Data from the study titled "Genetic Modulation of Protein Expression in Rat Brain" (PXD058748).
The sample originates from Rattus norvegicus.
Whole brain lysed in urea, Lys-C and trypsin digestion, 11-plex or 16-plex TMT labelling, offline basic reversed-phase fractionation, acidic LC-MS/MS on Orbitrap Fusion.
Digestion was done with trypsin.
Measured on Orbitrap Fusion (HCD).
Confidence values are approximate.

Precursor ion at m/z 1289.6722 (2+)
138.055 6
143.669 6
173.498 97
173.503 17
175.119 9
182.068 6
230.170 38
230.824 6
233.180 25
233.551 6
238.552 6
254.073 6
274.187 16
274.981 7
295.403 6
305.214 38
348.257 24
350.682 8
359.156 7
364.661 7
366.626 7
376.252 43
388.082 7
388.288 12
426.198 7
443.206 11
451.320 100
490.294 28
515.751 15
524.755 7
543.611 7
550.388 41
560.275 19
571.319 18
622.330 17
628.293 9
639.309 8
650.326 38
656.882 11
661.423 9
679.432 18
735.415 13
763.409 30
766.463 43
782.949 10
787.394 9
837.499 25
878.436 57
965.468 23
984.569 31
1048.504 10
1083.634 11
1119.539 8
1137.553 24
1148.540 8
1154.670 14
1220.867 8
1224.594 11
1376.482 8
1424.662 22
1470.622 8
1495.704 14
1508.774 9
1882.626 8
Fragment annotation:
whole tag	305.214
a1+	348.257
int ASAE	359.156
b1+	376.252
y1+	451.320
b2+	490.294
y2+	550.388
a3+	622.330
b3+	650.326
y3-H2O+	661.423
y3+	679.432
a4+	735.415
b4+	763.409
y4+	766.463
y5+	837.499
b5+	878.436
b6+	965.468
y6+	984.569
b7-H2O+	1048.504
y7+	1083.634
b8-H2O+	1119.539
b8+	1137.553
y8+	1154.670
b9+	1224.594
b11+	1424.662
b12+	1495.704
Candidate sequences:
1. [TMTpro]-ANC[Carbamidomethyl]IDSTASAEAVFASEVK[TMTpro] [confident]
PTMs: a TMTpro tag on the N-terminus, carbamidomethylation on C3 and a TMTpro tag on K19
Molecular formula: C98[13C]14H182N24[15N]4O38S
Calculated monoisotopic mass: 2577.3242 Da
Precursor error: +2.2 ppm
Intensity explained: 59%
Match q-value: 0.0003
Precursor neutral mass: 2577.330 Da
Order not fixed by the main ion series: T7-A8, A10-E11